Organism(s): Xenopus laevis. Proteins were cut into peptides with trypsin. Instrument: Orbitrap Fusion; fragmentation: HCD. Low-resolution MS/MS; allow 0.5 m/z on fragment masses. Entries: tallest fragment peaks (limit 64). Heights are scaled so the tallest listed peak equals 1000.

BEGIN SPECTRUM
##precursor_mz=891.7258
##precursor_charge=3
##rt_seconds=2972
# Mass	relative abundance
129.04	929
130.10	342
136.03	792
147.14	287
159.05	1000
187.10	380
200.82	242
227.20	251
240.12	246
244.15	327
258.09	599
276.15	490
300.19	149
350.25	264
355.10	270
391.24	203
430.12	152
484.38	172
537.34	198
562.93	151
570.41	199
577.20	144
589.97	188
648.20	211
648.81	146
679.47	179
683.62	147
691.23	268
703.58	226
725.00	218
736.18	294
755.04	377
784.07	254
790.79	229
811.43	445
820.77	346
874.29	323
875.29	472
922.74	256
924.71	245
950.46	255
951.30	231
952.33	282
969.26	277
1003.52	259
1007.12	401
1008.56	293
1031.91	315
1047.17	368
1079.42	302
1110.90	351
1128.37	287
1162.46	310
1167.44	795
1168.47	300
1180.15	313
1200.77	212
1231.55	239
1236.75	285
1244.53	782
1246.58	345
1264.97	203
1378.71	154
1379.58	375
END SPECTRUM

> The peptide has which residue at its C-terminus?
Lysine, K.

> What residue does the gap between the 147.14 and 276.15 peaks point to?
It works out to 129.01, which fits glutamate (E) (residue mass 129.04).

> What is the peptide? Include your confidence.
SVYVDGRDDELEKDTMENWDEK
Conf.: 99%

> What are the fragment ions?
{"W immonium": 159.05, "y1-H2O": 129.04, "y9": 1167.44, "Y immonium": 136.03, "y20++": 1244.53, "y2-H2O": 258.09, "y2": 276.15, "b14++": 811.43, "b2": 187.10, "y19++": 1162.46, "y9 isotope": 1168.47, "y1": 147.14, "y5": 691.23, "b3": 350.25, "b11-H2O": 1231.55, "y10++": 648.20, "y3": 391.24, "b12": 1378.71, "y4": 577.20}

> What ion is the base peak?
The signal at m/z 159.05 is annotated W immonium: the immonium ion of tryptophan.

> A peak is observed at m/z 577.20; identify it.
What appears at m/z 577.20 is y4, namely the last 4 residues (WDEK), charge 1+.